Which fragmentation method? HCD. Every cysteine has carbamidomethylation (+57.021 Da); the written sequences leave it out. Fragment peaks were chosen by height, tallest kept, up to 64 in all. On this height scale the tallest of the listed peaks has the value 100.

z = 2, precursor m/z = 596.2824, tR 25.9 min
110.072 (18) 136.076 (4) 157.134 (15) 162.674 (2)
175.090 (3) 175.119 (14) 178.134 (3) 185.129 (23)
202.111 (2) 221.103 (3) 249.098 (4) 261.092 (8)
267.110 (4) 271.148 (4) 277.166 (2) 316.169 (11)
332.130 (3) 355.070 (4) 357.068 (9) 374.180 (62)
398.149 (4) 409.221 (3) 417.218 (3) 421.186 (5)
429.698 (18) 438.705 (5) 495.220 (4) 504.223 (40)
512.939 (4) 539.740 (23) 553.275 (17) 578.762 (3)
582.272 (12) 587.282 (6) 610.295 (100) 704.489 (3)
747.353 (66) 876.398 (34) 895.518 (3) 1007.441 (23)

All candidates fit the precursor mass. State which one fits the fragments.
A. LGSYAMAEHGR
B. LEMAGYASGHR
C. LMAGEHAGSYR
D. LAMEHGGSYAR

D fits best.

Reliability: confident
Peak assignments: y(6) at 610.295 | y(7) at 747.353 | y(7)^2+ at 374.180 | y(9)^2+ at 504.223 | y(8) at 876.398 | y(10)^2+ at 539.740 | b(2) at 185.129 | y(9) at 1007.441 | y(8)-H2O^2+ at 429.698 | immonium H at 110.072 | y(5) at 553.275 | a(2) at 157.134 | y(1) at 175.119 | b(5) at 582.272 | b(3) at 316.169 | internal-ME at 261.092 | precursor-H2O^2+ at 587.282 | y(8)^2+ at 438.705 | internal-EH at 267.110 | internal-EH-H2O at 249.098 | immonium Y at 136.076 | y(9)-H2O^2+ at 495.220 | internal-MEH at 398.149 | y(3) at 409.221 | internal-AME at 332.130